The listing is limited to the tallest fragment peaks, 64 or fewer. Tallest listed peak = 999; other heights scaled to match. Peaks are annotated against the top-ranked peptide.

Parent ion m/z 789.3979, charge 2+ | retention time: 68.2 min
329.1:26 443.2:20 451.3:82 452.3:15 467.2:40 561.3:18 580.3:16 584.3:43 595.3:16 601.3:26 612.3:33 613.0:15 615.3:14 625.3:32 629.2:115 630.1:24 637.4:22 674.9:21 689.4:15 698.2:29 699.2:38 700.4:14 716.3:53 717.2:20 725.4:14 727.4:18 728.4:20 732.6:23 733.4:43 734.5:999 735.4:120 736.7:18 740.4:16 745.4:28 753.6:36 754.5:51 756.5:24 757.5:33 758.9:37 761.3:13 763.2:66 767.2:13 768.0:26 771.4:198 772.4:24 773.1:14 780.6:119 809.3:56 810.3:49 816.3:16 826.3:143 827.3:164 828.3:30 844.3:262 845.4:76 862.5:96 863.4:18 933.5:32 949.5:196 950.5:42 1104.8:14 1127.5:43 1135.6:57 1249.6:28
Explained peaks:
| m/z | ion |
|---|---|
| 451.3 | y1 |
| 580.3 | y2 |
| 637.4 | y3 |
| 734.5 | y4 |
| 862.5 | y5 |
| 949.5 | y6 |
| 1135.6 | y7 |
| 1249.6 | y8 |
| 625.3 | y8 2+ |
| 674.9 | y9 2+ |
| 329.1 | b3 |
| 443.2 | b4 |
| 629.2 | b5 |
| 716.3 | b6 |
| 844.3 | b7 |
| 1127.5 | b10 |
| 612.3 | b5-NH3 |
| 698.2 | b6-H2O |
| 699.2 | b6-NH3 |
| 826.3 | b7-H2O |
| 827.3 | b7-NH3 |
| 601.3 | a5 |
| 780.6 | prec-H2O 2+ |
| 452.3 | y1 13C |
| 630.1 | b5 13C |
| 700.4 | b6-NH3 13C |
| 717.2 | b6 13C |
| 735.4 | y4 13C |
| 828.3 | b7-NH3 13C |
| 863.4 | y5 13C |
| 950.5 | y6 13C |
Ranking:
1. NDVNWSQPGEK[TMTpro] (almost certain, 99%)
Formula: C62[13C]7H105N17[15N]2O23
Precursor mass error: +0.4 ppm
Intensity explained: 72%
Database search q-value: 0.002
From protein: Phosphatidylinositol-binding clathrin assembly protein (PICALM, Q13492)
Taxon: Homo sapiens
Measured neutral mass: 1576.781 Da
Residues whose order the peaks leave open: N1-D2

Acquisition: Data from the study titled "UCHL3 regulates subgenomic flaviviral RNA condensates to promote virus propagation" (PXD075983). The biological source of the sample is Homo sapiens. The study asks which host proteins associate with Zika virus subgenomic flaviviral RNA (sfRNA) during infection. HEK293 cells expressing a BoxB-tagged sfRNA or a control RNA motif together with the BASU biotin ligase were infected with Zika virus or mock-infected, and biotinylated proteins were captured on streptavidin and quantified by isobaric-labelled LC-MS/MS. The sample: strain: HEK293; material: streptavidin pulldown of cell lysate; extract: biotinylated proteins (BASU proximity labelling, streptavidin enrichment); mixed conditions: ZIKV sfRNA-BoxB or control RNA motif, Zika virus or mock infection. Protease used: trypsin. Acquired on Q Exactive HF with CID. MS2 resolution: low (0.5 m/z tolerance).